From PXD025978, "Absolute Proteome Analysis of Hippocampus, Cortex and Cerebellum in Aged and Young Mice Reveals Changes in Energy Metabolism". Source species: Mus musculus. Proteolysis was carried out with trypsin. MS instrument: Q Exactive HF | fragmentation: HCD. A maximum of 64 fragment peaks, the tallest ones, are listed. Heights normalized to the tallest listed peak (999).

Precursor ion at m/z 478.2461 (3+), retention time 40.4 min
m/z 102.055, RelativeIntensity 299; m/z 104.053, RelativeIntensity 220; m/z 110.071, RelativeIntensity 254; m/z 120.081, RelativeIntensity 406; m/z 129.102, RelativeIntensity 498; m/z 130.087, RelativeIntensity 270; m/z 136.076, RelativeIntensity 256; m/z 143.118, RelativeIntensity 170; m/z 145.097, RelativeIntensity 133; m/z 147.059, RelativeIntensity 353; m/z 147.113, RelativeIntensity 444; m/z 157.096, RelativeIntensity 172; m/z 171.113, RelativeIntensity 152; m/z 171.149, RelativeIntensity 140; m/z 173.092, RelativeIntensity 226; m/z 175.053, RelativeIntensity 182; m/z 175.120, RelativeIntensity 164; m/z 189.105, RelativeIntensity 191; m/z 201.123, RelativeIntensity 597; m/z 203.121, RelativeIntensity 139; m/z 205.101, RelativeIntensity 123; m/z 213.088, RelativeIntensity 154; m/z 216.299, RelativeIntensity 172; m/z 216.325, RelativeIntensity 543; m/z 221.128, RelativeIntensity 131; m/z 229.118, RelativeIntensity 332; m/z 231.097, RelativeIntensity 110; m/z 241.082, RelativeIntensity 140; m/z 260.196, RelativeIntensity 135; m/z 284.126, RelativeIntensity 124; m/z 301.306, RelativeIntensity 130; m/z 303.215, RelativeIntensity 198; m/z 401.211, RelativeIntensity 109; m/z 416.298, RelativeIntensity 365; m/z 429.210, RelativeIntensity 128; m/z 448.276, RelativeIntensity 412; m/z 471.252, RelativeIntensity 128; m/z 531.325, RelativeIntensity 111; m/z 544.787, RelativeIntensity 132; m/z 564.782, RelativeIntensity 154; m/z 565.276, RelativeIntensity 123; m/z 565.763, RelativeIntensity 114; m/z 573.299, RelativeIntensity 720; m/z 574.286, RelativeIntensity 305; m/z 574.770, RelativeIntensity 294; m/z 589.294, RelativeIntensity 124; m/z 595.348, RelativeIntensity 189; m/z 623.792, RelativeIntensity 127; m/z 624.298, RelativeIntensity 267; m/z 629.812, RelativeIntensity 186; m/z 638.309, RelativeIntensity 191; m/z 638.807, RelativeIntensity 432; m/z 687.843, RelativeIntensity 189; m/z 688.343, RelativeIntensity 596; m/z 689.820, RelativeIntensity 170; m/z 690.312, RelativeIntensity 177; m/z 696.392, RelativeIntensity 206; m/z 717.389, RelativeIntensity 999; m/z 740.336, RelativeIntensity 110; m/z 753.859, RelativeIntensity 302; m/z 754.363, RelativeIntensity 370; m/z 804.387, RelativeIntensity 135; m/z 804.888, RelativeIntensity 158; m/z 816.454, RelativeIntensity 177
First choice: ACIGGTNVGEDIRK
Est. probability: 99%
Modified residues: none
Elemental formula: C58H101N19O21S
Theoretical neutral mass: 1431.7140 Da
Precursor error: +1.7 ppm
Explained intensity: 31%
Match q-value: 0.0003
Observed mass: 1431.716 Da
Cleavage: one end was not made by the enzyme
Peak annotations:
m/z 102.055, RelativeIntensity 299, ann E immonium; m/z 104.053, RelativeIntensity 220, ann unassigned; m/z 110.071, RelativeIntensity 254, ann unassigned; m/z 120.081, RelativeIntensity 406, ann unassigned; m/z 129.102, RelativeIntensity 498, ann y(1)-18; m/z 130.087, RelativeIntensity 270, ann y(1)-17; m/z 136.076, RelativeIntensity 256, ann unassigned; m/z 143.118, RelativeIntensity 170, ann unassigned; m/z 145.097, RelativeIntensity 133, ann unassigned; m/z 147.059, RelativeIntensity 353, ann a(2); m/z 147.113, RelativeIntensity 444, ann y(1); m/z 157.096, RelativeIntensity 172, ann unassigned; m/z 171.113, RelativeIntensity 152, ann unassigned; m/z 171.149, RelativeIntensity 140, ann unassigned; m/z 173.092, RelativeIntensity 226, ann unassigned; m/z 175.053, RelativeIntensity 182, ann b(2); m/z 175.120, RelativeIntensity 164, ann unassigned; m/z 189.105, RelativeIntensity 191, ann unassigned; m/z 201.123, RelativeIntensity 597, ann unassigned; m/z 203.121, RelativeIntensity 139, ann unassigned; m/z 205.101, RelativeIntensity 123, ann unassigned; m/z 213.088, RelativeIntensity 154, ann unassigned; m/z 216.299, RelativeIntensity 172, ann unassigned; m/z 216.325, RelativeIntensity 543, ann unassigned; m/z 221.128, RelativeIntensity 131, ann unassigned; m/z 229.118, RelativeIntensity 332, ann unassigned; m/z 231.097, RelativeIntensity 110, ann unassigned; m/z 241.082, RelativeIntensity 140, ann unassigned; m/z 260.196, RelativeIntensity 135, ann unassigned; m/z 284.126, RelativeIntensity 124, ann unassigned; m/z 301.306, RelativeIntensity 130, ann unassigned; m/z 303.215, RelativeIntensity 198, ann y(2); m/z 401.211, RelativeIntensity 109, ann unassigned; m/z 416.298, RelativeIntensity 365, ann y(3); m/z 429.210, RelativeIntensity 128, ann unassigned; m/z 448.276, RelativeIntensity 412, ann unassigned; m/z 471.252, RelativeIntensity 128, ann unassigned; m/z 531.325, RelativeIntensity 111, ann y(4); m/z 544.787, RelativeIntensity 132, ann y(10)^2; m/z 564.782, RelativeIntensity 154, ann y(11)-17^2; m/z 565.276, RelativeIntensity 123, ann unassigned; m/z 565.763, RelativeIntensity 114, ann unassigned; m/z 573.299, RelativeIntensity 720, ann y(11)^2; m/z 574.286, RelativeIntensity 305, ann unassigned; m/z 574.770, RelativeIntensity 294, ann unassigned; m/z 589.294, RelativeIntensity 124, ann unassigned; m/z 595.348, RelativeIntensity 189, ann unassigned; m/z 623.792, RelativeIntensity 127, ann unassigned; m/z 624.298, RelativeIntensity 267, ann unassigned; m/z 629.812, RelativeIntensity 186, ann unassigned; m/z 638.309, RelativeIntensity 191, ann unassigned; m/z 638.807, RelativeIntensity 432, ann unassigned; m/z 687.843, RelativeIntensity 189, ann unassigned; m/z 688.343, RelativeIntensity 596, ann unassigned; m/z 689.820, RelativeIntensity 170, ann unassigned; m/z 690.312, RelativeIntensity 177, ann unassigned; m/z 696.392, RelativeIntensity 206, ann unassigned; m/z 717.389, RelativeIntensity 999, ann y(6); m/z 740.336, RelativeIntensity 110, ann unassigned; m/z 753.859, RelativeIntensity 302, ann unassigned; m/z 754.363, RelativeIntensity 370, ann unassigned; m/z 804.387, RelativeIntensity 135, ann unassigned; m/z 804.888, RelativeIntensity 158, ann unassigned; m/z 816.454, RelativeIntensity 177, ann y(7)